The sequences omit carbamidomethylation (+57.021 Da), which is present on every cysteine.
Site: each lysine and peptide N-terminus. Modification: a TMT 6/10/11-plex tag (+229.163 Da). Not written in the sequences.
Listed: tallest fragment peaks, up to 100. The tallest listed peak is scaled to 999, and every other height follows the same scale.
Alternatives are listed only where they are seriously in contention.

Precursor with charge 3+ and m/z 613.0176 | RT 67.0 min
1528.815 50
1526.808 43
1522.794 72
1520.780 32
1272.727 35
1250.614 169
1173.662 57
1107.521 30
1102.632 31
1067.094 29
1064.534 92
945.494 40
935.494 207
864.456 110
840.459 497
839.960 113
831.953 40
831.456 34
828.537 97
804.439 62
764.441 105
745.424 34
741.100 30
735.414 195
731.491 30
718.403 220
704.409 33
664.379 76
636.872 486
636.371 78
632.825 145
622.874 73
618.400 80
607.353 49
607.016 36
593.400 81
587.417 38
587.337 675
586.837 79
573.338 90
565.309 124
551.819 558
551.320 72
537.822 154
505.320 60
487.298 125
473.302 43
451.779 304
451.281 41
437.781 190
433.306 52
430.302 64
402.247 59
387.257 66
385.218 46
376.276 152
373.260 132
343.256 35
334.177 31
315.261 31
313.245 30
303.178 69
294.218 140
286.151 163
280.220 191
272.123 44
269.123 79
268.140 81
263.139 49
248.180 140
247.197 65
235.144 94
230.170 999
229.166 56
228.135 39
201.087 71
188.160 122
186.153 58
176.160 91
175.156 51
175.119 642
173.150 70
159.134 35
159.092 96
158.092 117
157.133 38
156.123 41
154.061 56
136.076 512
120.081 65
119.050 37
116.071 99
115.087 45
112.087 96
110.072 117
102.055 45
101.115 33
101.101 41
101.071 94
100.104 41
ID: KWEAEAVYVQR, 99%
Modifications: only the fixed ones
Molecular formula: C79[13C]8H135N19[15N]2O22
Precursor error: +0.5 ppm
Intensity explained: 60%
From protein: Zinc-alpha-2-glycoprotein (AZGP1, Q3ZCH5)
Position in protein: 164-174
Observed mass: 1836.031 Da
Residues whose order the peaks leave open: none
Ions assigned: tag ion at 230.170, b6(2+) at 587.337, y1 at 175.119, b5(2+) at 551.819, imm(Y) at 136.076, b7(2+) at 636.872, b3(2+) at 451.779, b8(2+) at 718.403, y8 at 935.494, y6 at 735.414, y10 at 1250.614, y2-17 at 286.151, b1(2+) at 294.218, b4(2+) at 487.298, y4 at 565.309, y1-17 at 158.092, y7 at 864.456, imm(R-17) at 112.087, imm(W) at 159.092, imm(Q) at 101.071, internal VY-28 at 235.144, y9 at 1064.534, y5 at 664.379, internal EA at 201.087, y2 at 303.178, b2(2+) at 387.257, y3 at 402.247, b6 at 1173.662, prec-18(3+) iso1 at 607.353, internal VY at 263.139, y3-17 at 385.218, imm(E) at 102.055, internal AEA at 272.123, internal VQ at 228.135, prec-18(3+) at 607.016, b7 at 1272.727, internal AVY at 334.177, b5 at 1102.632

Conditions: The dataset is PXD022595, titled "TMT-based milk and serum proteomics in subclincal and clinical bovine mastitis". The biological material was derived from Bos taurus. The sample: material: serum. The protease here was trypsin. Measured on Q Exactive.